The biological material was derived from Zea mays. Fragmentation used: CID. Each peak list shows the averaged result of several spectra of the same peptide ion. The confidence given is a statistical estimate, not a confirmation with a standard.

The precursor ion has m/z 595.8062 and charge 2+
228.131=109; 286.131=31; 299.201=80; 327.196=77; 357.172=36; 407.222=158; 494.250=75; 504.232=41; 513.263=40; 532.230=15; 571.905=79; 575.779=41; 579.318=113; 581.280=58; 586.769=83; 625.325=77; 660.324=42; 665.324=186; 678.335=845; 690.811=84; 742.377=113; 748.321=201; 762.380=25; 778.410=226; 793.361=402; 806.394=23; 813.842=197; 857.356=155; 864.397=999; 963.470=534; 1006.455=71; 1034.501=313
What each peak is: 864.397 -> y8+; 678.335 -> y6+; 963.470 -> y9+; 793.361 -> y7+; 1034.501 -> y10+; 407.222 -> y3+; 228.131 -> b3+; 299.201 -> a4+; 327.196 -> b4+; 494.250 -> y4+; 581.280 -> y5+; 660.324 -> y6-H2O+; 513.263 -> b6+; 357.172 -> int AVAD; 286.131 -> int VAD; 532.230 -> int PSSPY
Best candidate: GVAVADPSSPYK
Match confidence: high, 99%
Elemental formula: C53H83N13O18
Calculated monoisotopic mass: 1189.5979 Da
Bond coverage: 8 of 11
Residues the ladder does not order: G1-V2, P10-K12